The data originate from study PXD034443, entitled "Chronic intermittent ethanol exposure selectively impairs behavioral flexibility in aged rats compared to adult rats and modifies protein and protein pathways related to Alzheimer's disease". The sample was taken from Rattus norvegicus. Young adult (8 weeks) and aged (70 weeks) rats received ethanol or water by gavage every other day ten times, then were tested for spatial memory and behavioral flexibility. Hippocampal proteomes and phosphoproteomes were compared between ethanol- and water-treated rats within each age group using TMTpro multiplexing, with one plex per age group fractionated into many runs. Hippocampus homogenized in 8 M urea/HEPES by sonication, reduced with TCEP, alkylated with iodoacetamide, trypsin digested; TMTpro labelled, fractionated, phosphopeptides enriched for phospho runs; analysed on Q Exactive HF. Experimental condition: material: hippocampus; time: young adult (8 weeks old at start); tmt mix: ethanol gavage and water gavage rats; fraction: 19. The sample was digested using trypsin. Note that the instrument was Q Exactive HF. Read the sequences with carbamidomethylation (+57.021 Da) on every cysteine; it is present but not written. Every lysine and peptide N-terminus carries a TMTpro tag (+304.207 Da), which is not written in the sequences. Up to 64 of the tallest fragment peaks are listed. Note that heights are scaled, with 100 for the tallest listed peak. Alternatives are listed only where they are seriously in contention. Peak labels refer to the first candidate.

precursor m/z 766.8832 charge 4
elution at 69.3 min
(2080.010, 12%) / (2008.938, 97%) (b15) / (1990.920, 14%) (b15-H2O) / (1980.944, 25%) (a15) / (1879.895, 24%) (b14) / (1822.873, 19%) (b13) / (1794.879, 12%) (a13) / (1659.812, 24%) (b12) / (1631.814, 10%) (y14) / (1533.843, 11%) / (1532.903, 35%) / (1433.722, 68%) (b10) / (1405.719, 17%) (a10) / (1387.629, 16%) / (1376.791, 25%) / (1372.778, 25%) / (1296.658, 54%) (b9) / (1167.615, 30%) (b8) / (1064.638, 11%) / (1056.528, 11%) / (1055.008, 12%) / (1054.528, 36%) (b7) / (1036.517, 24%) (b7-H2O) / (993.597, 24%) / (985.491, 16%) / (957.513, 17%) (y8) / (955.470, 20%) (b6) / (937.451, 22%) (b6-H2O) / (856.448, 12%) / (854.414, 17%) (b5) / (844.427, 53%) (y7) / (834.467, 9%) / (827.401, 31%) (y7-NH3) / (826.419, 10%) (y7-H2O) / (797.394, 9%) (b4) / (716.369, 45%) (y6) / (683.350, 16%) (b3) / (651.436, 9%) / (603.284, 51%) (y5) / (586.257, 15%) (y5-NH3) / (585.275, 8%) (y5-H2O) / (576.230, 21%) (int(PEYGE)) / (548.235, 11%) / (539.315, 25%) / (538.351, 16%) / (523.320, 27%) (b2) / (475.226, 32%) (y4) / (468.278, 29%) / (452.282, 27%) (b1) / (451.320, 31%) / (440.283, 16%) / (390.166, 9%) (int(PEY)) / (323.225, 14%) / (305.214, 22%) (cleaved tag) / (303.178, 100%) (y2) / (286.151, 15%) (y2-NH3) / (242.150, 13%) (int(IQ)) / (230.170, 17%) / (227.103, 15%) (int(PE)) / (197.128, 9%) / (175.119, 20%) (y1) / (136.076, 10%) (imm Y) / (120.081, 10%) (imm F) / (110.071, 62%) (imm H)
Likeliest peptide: FACNGTVIEHPEYGEVIQLQGDQR 99%
Mods: only the fixed ones; Explained intensity: 74%; Bond coverage: 21 of 23; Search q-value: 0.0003